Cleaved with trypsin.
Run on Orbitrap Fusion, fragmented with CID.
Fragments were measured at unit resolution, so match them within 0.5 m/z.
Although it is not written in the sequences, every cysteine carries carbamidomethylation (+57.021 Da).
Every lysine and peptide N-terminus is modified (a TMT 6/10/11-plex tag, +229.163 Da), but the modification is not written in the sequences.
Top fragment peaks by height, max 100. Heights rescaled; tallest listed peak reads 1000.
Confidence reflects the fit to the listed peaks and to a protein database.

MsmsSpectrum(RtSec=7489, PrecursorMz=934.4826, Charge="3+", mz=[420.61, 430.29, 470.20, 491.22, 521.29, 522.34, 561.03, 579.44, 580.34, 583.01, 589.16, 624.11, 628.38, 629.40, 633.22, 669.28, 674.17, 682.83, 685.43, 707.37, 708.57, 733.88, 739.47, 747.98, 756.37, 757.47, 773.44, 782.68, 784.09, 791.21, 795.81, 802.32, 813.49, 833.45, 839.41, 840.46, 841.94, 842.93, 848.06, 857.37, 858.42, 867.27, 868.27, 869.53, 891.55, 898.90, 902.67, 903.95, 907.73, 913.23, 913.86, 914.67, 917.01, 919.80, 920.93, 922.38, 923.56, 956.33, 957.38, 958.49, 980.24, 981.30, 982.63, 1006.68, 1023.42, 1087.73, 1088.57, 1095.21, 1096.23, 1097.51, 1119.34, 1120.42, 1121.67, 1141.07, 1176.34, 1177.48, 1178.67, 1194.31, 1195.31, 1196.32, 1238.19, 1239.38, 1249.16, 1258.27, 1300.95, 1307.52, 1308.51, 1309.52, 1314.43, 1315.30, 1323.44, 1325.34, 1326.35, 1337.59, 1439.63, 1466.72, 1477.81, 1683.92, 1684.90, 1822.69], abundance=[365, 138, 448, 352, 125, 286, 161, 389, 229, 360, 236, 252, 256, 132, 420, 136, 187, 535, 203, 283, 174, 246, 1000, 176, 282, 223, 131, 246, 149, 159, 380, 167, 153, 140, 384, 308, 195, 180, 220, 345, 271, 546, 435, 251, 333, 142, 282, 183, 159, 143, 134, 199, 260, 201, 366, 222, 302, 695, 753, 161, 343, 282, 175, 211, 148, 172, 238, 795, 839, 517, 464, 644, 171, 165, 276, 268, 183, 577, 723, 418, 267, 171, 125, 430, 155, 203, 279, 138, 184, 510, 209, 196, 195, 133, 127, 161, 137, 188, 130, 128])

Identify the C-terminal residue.
Arginine [R].

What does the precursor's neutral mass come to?
It comes to 2800.426 Da, via (m/z − 1.00728) × 3.

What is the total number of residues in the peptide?
Residues: 24.

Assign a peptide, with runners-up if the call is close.
* VTGPTATVYGCGTLVDLCQGPHLR, 0.99

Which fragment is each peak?
y12^3 470.20; y4 522.34; y5-18 561.03; y18^3 682.83; y6 707.37; b13^2 747.98; b6 756.37; y14^2 813.49; y15^2 841.94; b7 857.37; y7 867.27; y16^2 923.56; b8 956.33; y8 980.24; y18^2 1023.42; y9 1095.21; b9 1119.34; b10 or y10-18 1176.34; y10 1194.31; y11 1307.52; b23^2 1314.43